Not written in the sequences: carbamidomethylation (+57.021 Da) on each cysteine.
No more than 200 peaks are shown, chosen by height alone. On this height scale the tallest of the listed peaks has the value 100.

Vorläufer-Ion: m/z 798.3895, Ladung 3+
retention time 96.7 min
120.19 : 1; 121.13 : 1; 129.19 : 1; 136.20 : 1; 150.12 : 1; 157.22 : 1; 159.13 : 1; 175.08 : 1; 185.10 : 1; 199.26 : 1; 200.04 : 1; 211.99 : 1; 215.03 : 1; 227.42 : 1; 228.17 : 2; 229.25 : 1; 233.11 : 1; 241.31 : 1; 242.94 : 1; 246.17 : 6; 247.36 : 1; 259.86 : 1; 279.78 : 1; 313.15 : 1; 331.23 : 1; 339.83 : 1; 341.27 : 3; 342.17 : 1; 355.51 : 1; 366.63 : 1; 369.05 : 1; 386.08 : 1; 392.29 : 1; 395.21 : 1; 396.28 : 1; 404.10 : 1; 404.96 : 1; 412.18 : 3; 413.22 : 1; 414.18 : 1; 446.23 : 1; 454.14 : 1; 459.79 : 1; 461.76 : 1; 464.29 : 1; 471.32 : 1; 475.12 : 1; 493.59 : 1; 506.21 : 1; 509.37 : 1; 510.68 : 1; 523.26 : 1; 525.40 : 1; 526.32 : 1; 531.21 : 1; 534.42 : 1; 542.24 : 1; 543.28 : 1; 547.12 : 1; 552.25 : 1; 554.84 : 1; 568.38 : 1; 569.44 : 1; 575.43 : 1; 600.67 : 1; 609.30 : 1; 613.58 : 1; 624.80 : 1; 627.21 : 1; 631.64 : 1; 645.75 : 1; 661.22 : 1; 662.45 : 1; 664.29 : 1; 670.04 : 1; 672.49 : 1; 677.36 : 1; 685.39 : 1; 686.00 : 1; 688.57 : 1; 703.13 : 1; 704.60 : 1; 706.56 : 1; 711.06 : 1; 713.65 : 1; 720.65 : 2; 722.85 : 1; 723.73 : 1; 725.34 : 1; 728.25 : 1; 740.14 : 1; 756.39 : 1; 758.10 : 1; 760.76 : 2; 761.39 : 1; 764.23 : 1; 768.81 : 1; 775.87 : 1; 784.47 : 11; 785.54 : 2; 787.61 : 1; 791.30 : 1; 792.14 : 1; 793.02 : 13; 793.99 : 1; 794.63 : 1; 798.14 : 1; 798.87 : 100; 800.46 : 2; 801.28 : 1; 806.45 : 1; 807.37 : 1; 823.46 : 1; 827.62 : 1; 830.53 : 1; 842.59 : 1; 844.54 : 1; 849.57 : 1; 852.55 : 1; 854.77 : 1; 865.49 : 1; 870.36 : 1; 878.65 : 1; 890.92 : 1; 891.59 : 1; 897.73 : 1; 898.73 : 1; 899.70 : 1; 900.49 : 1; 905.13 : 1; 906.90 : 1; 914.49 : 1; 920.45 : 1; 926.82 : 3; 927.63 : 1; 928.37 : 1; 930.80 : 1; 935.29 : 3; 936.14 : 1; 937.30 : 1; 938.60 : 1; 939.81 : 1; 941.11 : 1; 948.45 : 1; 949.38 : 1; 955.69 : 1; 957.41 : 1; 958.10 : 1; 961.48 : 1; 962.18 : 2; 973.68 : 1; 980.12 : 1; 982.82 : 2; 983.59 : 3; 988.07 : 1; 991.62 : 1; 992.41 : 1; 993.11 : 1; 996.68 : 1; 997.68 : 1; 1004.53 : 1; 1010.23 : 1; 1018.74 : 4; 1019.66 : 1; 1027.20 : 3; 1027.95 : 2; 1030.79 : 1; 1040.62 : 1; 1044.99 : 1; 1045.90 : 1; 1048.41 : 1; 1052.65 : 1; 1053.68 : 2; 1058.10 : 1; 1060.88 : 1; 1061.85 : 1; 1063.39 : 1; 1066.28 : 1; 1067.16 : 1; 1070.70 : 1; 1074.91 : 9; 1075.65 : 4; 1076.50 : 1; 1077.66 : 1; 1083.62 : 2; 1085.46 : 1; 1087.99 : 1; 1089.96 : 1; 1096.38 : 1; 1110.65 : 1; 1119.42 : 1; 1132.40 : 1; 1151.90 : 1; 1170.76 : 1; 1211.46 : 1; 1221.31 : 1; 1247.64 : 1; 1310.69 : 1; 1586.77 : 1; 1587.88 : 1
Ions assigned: 120.19 is F immonium, 175.08 is y1, 228.17 is b2, 246.17 is y2, 339.83 is y5²⁺, 341.27 is b3, 412.18 is b4, 413.22 is b4+i, 525.40 is b5, 526.32 is b5+i, 534.42 is y8²⁺, 685.39 is y17³⁺, 760.76 is y19³⁺, 784.47 is y12²⁺, 935.29 is y15²⁺, 991.62 is y16²⁺, 1010.23 is b17²⁺, 1027.20 is y17²⁺, 1074.91 is b18²⁺, 1083.62 is y18²⁺, 1586.77 is b14
Ranked matches:
1. [Carbamyl]-ALLAIANDESREMEERFEAR: good
PTMs: carbamylation on the N-terminus
Chemical formula: C99H161N31O36S
Precursor error: +1.1 ppm
Share of listed intensity explained: 20%
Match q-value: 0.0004
Precursor neutral mass: 2392.147 Da
Order not fixed by the main ion series: A6-D8, E9-E12, M13-E14, R16-F17

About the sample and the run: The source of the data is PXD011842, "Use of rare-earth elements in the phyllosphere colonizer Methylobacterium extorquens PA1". In terms of species, the sample is from Methylorubrum extorquens PA1. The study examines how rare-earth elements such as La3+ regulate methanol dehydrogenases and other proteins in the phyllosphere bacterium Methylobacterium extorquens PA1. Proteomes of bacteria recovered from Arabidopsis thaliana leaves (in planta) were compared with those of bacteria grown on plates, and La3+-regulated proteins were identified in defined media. The sample: strain: PA1; material: bacterial cells. Protease: trypsin. Note that the data were acquired on Orbitrap Fusion with HCD fragmentation. MS2 resolution: low (0.5 m/z tolerance).